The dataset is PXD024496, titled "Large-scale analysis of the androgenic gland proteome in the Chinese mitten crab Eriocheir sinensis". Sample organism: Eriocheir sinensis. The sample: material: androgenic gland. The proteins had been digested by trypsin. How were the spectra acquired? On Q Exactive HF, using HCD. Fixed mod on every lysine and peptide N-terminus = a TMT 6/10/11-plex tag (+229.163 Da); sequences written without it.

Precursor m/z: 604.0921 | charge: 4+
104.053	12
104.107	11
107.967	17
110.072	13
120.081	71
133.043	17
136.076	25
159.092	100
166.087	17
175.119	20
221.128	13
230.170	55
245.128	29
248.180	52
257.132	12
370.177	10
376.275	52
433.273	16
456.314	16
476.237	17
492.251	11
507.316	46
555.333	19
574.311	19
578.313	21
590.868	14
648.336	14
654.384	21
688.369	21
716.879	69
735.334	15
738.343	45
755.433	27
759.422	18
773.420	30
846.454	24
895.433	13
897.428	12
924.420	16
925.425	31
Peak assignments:
mz,ion
376.275,y1
507.316,y2
654.384,y3
755.433,y4
476.237,b2
574.311,b7 2+
688.369,b9 2+
716.879,b10 2+
773.420,b11 2+
104.053,imm. M
120.081,imm. F
230.170,whole tag
Candidate peptides:
  MN(deam)GDKAAIDGIITFMK (95%)
Modifications: deamidation on N2
Calculated mass: 2412.3365 Da
Matched intensity: 41%
Cleavages seen: 9 of 15